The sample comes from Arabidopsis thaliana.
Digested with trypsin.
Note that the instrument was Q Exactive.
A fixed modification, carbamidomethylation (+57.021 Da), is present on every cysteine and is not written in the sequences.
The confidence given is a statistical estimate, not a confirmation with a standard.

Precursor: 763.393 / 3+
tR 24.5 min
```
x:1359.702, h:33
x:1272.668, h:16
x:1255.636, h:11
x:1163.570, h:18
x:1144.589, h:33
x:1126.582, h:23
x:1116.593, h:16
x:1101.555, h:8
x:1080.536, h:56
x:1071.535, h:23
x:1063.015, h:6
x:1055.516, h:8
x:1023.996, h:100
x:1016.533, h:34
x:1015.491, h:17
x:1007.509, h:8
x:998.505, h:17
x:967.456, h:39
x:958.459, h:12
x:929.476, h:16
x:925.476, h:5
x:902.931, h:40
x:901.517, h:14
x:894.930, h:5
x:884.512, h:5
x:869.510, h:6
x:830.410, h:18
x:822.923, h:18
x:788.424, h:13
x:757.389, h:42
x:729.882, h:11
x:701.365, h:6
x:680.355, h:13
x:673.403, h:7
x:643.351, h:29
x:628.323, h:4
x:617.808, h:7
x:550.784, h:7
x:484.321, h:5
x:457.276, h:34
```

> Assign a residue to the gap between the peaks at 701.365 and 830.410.
The two peaks differ by 129.045; this matches glutamate (E), residue mass 129.043.

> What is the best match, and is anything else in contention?
  KLLECGEVSQQDIDRIQEK (99%)

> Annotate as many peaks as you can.
484.321	b4
628.323	y10-NH3++
673.403	y5
680.355	y11++
701.365	b6
729.882	y12++
757.389	precursor-H2O+++
788.424	y6
822.923	y14++
830.410	b7
901.517	y7
902.931	y15++
929.476	b8
958.459	y16-H2O++
967.456	y16++
998.505	b9-H2O
1015.491	y17-NH3++
1016.533	y8
1023.996	y17++
1063.015	b18-NH3++
1071.535	b18++
1080.536	y18++
1126.582	y9-H2O
1144.589	b10
1255.636	y10-NH3
1272.668	y10
1359.702	y11

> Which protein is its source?
2-oxoglutarate dehydrogenase, mitochondrial (At3g55410, F4IWV2), residues 531 to 549; the same sequence is also encoded elsewhere (other genes: 2).

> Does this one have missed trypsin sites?
2 altogether: after K1 and R15.

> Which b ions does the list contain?
b4, b6, b7, b8, b10 and b18.